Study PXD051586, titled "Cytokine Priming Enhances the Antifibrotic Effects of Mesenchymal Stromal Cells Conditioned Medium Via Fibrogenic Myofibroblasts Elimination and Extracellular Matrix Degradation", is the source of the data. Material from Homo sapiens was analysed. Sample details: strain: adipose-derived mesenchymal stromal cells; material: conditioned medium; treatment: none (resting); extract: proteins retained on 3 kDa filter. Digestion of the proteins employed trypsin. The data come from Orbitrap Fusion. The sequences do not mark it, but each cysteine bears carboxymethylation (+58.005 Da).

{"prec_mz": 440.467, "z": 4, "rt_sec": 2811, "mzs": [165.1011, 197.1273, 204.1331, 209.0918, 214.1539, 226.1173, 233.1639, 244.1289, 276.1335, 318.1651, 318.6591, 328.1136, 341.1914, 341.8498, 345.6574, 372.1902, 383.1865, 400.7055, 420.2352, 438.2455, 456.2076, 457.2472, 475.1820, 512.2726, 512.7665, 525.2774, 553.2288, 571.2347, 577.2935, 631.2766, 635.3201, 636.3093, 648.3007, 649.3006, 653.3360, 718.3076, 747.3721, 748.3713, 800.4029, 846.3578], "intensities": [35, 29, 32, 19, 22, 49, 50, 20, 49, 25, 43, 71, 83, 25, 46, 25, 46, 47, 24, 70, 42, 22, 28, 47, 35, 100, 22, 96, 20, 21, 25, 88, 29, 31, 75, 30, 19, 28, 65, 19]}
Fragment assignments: 204.1331: y2 | 226.1173: b2-H2O | 244.1289: b2 | 276.1335: internal FQ | 318.1651: y6-H2O^2+ | 318.6591: y6-NH3^2+ | 328.1136: internal PDN(+0.98) | 341.1914: y3 | 400.7055: y7^2+ | 420.2352: y4-H2O | 438.2455: y4 | 456.2076: b4 | 457.2472: y8^2+ | 475.1820: internal PDN(+0.98)F | 512.2726: y9-H2O^2+ | 512.7665: y9-NH3^2+ | 525.2774: y5 | 553.2288: b5-H2O | 571.2347: b5 | 635.3201: y6-H2O | 636.3093: y6-NH3 | 653.3360: y6 | 718.3076: b6 | 800.4029: y7 | 846.3578: b7
Candidate peptides:
- DKPDN(+0.98)FQLFQSPHGK, 98%
Modified residues: deamidation on N5
Formula: C79H115N21O25
Calculated monoisotopic mass: 1757.8373 Da
Share of listed intensity explained: 73%
Observed mass: 1757.839 Da
Order taken from the database: D1-K2, P3-D4, G14-K15